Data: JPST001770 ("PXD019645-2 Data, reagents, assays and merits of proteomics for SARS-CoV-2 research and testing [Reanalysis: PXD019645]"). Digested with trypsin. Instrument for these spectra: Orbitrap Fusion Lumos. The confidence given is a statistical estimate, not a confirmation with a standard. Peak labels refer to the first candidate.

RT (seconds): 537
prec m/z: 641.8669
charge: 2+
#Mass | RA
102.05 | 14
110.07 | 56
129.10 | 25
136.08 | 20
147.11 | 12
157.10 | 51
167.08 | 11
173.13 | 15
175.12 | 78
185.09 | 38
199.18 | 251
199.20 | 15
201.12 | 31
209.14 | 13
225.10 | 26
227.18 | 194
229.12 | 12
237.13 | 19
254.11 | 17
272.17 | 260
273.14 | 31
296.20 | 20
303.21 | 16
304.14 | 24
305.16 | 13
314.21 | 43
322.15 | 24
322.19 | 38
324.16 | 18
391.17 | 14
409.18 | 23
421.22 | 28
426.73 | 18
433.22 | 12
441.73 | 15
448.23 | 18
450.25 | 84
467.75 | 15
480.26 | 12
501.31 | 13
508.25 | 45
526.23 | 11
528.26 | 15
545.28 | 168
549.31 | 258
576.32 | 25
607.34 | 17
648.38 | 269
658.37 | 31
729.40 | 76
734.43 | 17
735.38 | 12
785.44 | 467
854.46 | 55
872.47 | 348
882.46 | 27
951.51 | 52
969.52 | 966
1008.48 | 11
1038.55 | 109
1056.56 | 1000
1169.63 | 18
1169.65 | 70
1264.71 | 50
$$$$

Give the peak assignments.
mz,ion
1056.56,y9
969.52,y8
785.44,y6
872.47,y7
648.38,y5
549.31,y4
199.18,a2
227.18,b2
1038.55,y9-H2O
450.25,y3
175.12,y1
1169.65,y10
110.07,imm(H)
854.46,y7-H2O
951.51,y8-H2O
157.10,internal SP-CO
314.21,b3
185.09,internal SP
322.19,y2
201.12,internal LS
421.22,internal PSHV
225.10,internal SH
576.32,y10-H2O++
322.15,internal PSH
304.14,internal PSH-H2O
409.18,internal SPSH
296.20,b3-H2O
237.13,internal HV
324.16,internal SHV
173.13,internal LS-CO
209.14,internal HV-CO
305.16,y2-NH3
433.22,y3-NH3
167.08,internal SP-H2O

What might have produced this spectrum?
LLSPSHVVQFR
Match probability: 99%

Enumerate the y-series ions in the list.
y1, y2, y3, y4, y5, y6, y7, y8, y9 and y10.

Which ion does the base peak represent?
What appears at m/z 1056.56 is y9, namely the last 9 residues (SPSHVVQFR), charge 1+.

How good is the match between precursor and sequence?
Calculated m/z 641.8670 implies an error of -0.1 ppm.